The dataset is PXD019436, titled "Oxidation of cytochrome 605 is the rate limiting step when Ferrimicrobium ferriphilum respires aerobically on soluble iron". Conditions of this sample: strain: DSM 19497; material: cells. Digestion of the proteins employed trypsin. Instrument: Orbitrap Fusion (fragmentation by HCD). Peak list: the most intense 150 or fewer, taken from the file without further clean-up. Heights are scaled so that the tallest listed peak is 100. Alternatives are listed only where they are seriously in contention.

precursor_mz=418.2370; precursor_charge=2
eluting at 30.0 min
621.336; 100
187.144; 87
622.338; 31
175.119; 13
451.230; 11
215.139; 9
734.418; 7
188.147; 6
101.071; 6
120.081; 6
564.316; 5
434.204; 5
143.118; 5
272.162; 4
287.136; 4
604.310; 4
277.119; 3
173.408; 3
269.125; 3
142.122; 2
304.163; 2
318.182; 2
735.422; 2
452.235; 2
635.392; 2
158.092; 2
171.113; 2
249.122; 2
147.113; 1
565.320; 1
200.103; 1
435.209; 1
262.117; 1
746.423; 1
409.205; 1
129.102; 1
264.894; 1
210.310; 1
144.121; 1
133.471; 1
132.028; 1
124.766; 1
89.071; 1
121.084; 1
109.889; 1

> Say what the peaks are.
175.119 [y1], 304.163 [y2], 451.230 [y3], 564.316 [y4], 621.336 [y5], 734.418 [y6], 215.139 [b2], 272.162 [b3], 158.092 [y1-NH3], 287.136 [y2-NH3], 434.204 [y3-NH3], 604.310 [y5-NH3], 187.144 [a2], 143.118 [int LG-CO], 171.113 [int LG], 249.122 [int FE-CO], 277.119 [int FE], 318.182 [int GLF], 120.081 [Imm-F], 121.084 [Imm-F 13C], 144.121 [int LG-CO 13C], 188.147 [a2 13C], 435.209 [y3-NH3 13C], 452.235 [y3 13C], 565.320 [y4 13C], 622.338 [y5 13C], 735.422 [y6 13C]

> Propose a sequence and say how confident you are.
TLGLFER (near certain, 99%)

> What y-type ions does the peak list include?
y1, y2, y3, y4, y5 and y6.